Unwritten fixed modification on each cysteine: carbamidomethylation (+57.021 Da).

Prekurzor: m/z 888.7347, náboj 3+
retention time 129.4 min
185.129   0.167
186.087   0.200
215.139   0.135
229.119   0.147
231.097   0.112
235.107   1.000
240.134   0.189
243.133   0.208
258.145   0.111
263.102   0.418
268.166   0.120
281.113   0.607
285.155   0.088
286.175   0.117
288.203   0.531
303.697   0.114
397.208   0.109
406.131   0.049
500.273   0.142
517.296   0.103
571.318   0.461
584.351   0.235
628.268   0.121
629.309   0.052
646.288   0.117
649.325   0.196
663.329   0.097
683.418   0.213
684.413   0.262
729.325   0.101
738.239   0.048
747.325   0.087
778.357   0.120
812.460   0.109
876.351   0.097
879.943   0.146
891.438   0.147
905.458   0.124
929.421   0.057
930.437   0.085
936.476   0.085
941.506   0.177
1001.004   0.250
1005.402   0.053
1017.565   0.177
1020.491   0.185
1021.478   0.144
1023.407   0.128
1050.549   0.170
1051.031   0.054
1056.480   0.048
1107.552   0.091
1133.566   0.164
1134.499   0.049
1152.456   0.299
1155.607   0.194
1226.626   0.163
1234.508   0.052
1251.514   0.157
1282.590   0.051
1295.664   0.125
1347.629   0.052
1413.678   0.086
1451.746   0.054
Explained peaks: 281.113 y2 +FD, 929.421 y7, 1413.678 y11, 185.129 b2 +AL, 286.175 b3 +T, 646.288 b6 +ECA, 747.325 b7 +T, 1023.407 b9 +M(ox)E, 1152.456 b10 +E, 1251.514 b11 +V, 263.102 y2-H2O, 1282.590 y10-H2O, 268.166 b3-H2O, 397.208 b4-H2O, 628.268 b6-H2O, 729.325 b7-H2O, 876.351 b8-H2O, 1005.402 b9-H2O, 500.273 int(ELEK)
Suggested sequence: ALTECATM(ox)EEVLELEKEYIDFD
Chance of being right: 90%
Modifications: oxidation on M8; Error: -1.8 ppm; Bonds covered: 9 of 21; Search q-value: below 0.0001; Protein match: Phosphoenolpyruvate-protein phosphotransferase (ptsI, P45595); Protein positions: 556-577; Order taken from the database: A1-L2, E4-A6, M8-E9, L12-E15, K16-D20, F21-D22

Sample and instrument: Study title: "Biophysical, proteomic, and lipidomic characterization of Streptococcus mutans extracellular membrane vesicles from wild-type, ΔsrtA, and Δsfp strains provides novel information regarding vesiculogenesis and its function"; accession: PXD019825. Species sampled: Streptococcus mutans serotype C. Sample conditions: material: cytoplasmic membrane; medium: Terleckyj defined medium; genotype: sfp deletion. Enzyme used for proteolysis: trypsin. Acquired on Q Exactive HF.